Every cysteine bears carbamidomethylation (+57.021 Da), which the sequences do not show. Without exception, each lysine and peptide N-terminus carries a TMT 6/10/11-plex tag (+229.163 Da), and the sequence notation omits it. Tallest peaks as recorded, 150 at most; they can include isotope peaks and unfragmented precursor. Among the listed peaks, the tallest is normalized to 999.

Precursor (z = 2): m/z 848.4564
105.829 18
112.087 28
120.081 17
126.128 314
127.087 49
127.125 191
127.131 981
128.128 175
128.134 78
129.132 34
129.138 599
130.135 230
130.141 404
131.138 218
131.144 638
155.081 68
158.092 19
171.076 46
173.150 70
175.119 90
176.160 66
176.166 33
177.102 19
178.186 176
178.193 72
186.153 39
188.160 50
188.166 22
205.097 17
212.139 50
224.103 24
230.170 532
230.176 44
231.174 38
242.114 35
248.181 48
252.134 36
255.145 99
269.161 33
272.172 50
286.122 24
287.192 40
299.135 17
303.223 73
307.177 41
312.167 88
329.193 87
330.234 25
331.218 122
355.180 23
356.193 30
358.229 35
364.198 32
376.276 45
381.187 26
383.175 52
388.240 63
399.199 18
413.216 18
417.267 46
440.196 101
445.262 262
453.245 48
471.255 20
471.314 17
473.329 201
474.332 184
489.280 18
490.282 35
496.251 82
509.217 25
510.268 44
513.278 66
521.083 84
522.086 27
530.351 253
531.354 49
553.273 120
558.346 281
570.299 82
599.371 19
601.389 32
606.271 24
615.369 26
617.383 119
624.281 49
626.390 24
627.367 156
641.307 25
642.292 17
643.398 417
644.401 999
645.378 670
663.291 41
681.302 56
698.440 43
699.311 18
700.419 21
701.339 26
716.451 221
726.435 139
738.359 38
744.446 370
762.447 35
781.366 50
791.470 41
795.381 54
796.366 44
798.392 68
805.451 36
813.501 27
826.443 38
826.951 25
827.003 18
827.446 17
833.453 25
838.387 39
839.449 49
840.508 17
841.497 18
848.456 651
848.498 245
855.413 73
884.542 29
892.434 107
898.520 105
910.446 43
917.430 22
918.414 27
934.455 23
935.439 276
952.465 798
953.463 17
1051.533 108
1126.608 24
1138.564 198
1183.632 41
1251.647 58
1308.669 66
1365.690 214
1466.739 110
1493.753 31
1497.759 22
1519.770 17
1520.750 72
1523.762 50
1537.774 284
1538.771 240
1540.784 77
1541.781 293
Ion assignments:
175.119 y1
272.172 y2
329.193 y3
513.278 y5
570.299 y6
701.339 y7
798.392 y8
855.413 y9
952.465 y10
1051.533 y11
1138.564 y12
1251.647 y13
1308.669 y14
1365.690 y15
331.218 b1
388.240 b2
445.262 b3
558.346 b4
645.378 b5
744.446 b6
841.497 b7
898.520 b8
1126.608 b10
1183.632 b11
158.092 y1-NH3
255.145 y2-NH3
312.167 y3-NH3
399.199 y4-NH3
496.251 y5-NH3
553.273 y6-NH3
781.366 y8-NH3
838.387 y9-NH3
934.455 y10-H2O
935.439 y10-NH3
627.367 b5-H2O
726.435 b6-H2O
303.223 a1
417.267 a3
530.351 a4
617.383 a5
716.451 a6
813.501 a7
839.449 precursor-H2O++
848.456 precursor++
127.087 internal-PG-CO
155.081 internal-PG
224.103 internal-GPS-H2O
242.114 internal-GPS
252.134 internal-PGP
286.122 internal-GPM
299.135 internal-GPSG
383.175 internal-PGPM
440.196 internal-PGPMG
112.087 immonium R-NH3
230.170 whole tag
126.128 reporter
127.125 reporter
127.131 reporter
128.128 reporter
128.134 reporter
129.132 reporter
129.138 reporter
130.135 reporter
130.141 reporter
131.138 reporter
131.144 reporter
231.174 whole tag iso1
531.354 a4 iso1
953.463 y10 iso1
Interpretation: TGGISVPGPMGPSGPR [99%]
Modifications: only the fixed ones | Theoretical neutral mass: 1694.8977 Da | Intensity explained: 67% | Cleavages seen: 14 of 15 | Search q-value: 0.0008 | Protein match: Collagen alpha-1(I) chain (COL1A1, P02452) | Protein positions: 172-187 | Organism: Homo sapiens | Precursor neutral mass: 1694.898 Da | Residues the ladder does not order: P12-S13

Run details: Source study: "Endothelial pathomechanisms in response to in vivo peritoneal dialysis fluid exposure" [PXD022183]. The biological source of the sample is Homo sapiens. Proteins were digested with trypsin. Measured on Q Exactive (HCD).